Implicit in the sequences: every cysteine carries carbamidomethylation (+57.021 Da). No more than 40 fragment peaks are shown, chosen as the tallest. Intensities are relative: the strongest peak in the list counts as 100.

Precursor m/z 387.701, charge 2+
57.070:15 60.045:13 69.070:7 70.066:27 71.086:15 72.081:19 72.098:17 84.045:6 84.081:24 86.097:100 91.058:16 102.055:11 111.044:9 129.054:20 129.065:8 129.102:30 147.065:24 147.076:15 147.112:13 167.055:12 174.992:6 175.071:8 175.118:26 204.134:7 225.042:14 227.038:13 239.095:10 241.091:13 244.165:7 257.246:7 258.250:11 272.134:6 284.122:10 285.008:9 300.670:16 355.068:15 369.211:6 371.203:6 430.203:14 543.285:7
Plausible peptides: {"SSPADIGK": "high"}
Theoretical neutral mass: 773.3919 Da
Cleavages seen: 3 of 7
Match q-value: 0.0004
Identified fragments: a1 = 60.05 | imm(P) = 70.07 | imm(K-NH3) = 84.08 | imm(L/I) = 86.10 | y1-H2O = 129.10 | a2 = 147.08 | y1 = 147.11 | b2 = 175.07 | y2 = 204.13 | int(PAD) = 284.12 | y6^2 = 300.67

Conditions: Species: Nitrospira moscoviensis. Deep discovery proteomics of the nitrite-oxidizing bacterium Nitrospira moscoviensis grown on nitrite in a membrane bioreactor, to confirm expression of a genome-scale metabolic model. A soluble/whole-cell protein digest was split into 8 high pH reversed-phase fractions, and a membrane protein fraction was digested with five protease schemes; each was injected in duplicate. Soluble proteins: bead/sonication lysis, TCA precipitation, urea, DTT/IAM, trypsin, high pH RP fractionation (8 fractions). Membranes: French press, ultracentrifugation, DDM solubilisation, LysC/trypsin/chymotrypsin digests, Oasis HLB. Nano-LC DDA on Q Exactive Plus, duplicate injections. The sample: run type: fraction series; strain: M-1; genome: NZ_CP011801.1; material: cells; medium: NOB mineral salts medium with nitrite; setting: membrane bioreactor, steady state; extract: soluble protein fraction, high pH reversed-phase fractionated; fraction: high pH fraction 8. For digestion, trypsin was used.